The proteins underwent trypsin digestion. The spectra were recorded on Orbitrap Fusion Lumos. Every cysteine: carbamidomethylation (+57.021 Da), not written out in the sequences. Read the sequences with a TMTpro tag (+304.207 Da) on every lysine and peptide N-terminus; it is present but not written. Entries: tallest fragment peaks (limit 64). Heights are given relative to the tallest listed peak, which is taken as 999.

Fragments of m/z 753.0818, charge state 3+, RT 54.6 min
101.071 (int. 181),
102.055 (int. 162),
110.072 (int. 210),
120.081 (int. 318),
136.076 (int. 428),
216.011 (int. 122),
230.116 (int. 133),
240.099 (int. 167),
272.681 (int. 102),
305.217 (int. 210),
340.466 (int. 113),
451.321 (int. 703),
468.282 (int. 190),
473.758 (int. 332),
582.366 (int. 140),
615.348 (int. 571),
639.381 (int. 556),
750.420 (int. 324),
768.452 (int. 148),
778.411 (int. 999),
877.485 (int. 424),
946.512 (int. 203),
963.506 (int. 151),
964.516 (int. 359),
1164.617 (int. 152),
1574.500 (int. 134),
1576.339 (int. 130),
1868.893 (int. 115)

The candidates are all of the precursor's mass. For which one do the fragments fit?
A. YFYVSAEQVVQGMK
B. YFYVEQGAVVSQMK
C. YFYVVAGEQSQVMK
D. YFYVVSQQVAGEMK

Answer: A

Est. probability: 99%
Peak assignments: immonium Q (101.071), immonium E (102.055), immonium F (120.081), immonium Y (136.076), whole tag (305.217), y1 (451.321), b1 (468.282), y2 (582.366), b2 (615.348), y3 (639.381), a3 (750.420), b3 (778.411), b4 (877.485), b5-H2O (946.512), b5 (964.516), b7 (1164.617)